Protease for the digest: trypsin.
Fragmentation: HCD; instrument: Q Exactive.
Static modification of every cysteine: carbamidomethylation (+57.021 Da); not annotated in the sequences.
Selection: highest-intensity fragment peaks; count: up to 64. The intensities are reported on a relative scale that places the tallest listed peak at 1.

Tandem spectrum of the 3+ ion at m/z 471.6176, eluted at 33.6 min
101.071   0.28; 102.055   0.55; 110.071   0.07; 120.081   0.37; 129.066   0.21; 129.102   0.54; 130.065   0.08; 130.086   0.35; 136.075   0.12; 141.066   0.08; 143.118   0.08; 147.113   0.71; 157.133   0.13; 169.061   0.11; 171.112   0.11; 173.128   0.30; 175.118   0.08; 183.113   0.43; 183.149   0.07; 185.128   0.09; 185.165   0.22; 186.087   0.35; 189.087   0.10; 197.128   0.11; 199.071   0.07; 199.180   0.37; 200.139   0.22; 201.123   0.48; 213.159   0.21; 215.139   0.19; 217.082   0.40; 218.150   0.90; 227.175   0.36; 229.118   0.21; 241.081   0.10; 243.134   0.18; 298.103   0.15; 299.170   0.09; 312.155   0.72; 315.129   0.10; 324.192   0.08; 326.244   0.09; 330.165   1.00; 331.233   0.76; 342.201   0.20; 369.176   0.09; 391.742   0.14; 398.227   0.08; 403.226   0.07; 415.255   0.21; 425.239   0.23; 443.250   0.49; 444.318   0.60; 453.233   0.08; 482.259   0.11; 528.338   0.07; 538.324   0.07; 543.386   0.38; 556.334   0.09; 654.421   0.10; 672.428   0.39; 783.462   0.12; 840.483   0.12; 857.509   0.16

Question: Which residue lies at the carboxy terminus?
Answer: K, that is, lysine.

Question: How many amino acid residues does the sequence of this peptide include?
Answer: Peptide length = 13 residues.

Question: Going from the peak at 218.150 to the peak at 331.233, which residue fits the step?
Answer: The gap amounts to 113.083; the matching residue is leucine or isoleucine (L/I) at residue mass 113.084.

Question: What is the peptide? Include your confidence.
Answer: LSELLGQEVILAK [0.99]

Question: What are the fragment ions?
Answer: 147.113 (y1), 218.150 (y2), 331.233 (y3), 444.318 (y4), 543.386 (y5), 672.428 (y6), 857.509 (y8), 201.123 (b2), 330.165 (b3), 443.250 (b4), 556.334 (b5), 129.102 (y1-H2O), 130.086 (y1-NH3), 200.139 (y2-H2O), 654.421 (y6-H2O), 783.462 (y7-NH3), 391.742 (y7-H2O 2+), 840.483 (y8-NH3), 183.113 (b2-H2O), 312.155 (b3-H2O), 425.239 (b4-H2O), 538.324 (b5-H2O), 173.128 (a2), 415.255 (a4), 528.338 (a5), 143.118 (LG-CO internal), 157.133 (LA-CO internal), 171.112 (LG internal), 185.128 (LA internal), 185.165 (VI-CO internal), 186.087 (GQ internal), 189.087 (SE-CO internal), 199.071 (SE-H2O internal), 199.180 (LL-CO internal), 213.159 (VI internal), 215.139 (EL-CO internal), 217.082 (SE internal), 227.175 (LL internal), 229.118 (EV internal), 243.134 (EL internal), 299.170 (LGQ internal), 315.129 (GQE internal), 324.192 (EVI-H2O internal), 326.244 (VIL internal), 342.201 (EVI internal), 101.071 (imm Q), 102.055 (imm E)

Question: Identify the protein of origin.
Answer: Phosphoglycerate kinase (pgk, L7VTZ3, Thermoclostridium stercorarium), residues 84 to 96.

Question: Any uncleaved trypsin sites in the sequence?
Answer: No site was missed.

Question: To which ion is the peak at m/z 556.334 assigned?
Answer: The peak at m/z 556.334 is assigned to b5, which represents the first 5 residues (LSELL), charge 1+.

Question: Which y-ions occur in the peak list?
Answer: y1, y2, y3, y4, y5, y6 and y8.